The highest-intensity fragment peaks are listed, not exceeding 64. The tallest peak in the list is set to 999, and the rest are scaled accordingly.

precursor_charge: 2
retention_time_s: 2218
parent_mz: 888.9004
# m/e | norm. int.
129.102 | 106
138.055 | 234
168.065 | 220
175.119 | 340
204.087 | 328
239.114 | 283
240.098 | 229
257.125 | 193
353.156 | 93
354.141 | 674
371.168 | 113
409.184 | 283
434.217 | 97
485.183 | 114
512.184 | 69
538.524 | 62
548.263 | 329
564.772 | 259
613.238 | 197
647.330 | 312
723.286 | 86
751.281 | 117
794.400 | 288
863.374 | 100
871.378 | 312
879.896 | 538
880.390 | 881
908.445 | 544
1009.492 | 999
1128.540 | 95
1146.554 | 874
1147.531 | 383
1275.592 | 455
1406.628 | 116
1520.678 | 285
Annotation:
* 175.119 = y1 +R
* 434.217 = y3 +C(cam)V
* 548.263 = y4 +N
* 647.330 = y5 +V
* 794.400 = y6 +F
* 908.445 = y7 +N
* 1009.492 = y8 +T
* 1146.554 = y9 +H
* 1275.592 = y10 +E
* 1406.628 = y11 +M
* 1520.678 = y12 +N
* 257.125 = b2 +QQ
* 371.168 = b3 +N
* 1128.540 = y9-H2O
* 564.772 = y9-H2O++
* 239.114 = b2-H2O
* 240.098 = b2-NH3
* 353.156 = b3-H2O
* 354.141 = b3-NH3
* 485.183 = b4-NH3
* 613.238 = b5-H2O
* 751.281 = b6-NH3
* 879.896 = parent-H2O++
* 880.390 = parent-NH3++
Putative peptide: QQNMEHTNFVNC(cam)VR [secure]
Modified residues: carbamidomethylation on C12
Formula: C72H113N25O24S2
Theoretical neutral mass: 1775.7832 Da
Precursor mass error: +1.7 ppm
Intensity explained: 79%
Bonds covered: 11 of 13
Protein match: Actin-interacting protein 1 (DPMN_067176, A0A9D4BL51)
Residues the ladder does not order: C12-V13

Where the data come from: The origin of the sample is Dreissena polymorpha. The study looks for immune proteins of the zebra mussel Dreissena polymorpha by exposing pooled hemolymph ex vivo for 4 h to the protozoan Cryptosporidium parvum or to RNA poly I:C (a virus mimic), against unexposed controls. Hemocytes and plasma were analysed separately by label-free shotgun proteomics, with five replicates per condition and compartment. For digestion, trypsin was used. The instrument used was Q Exactive HF.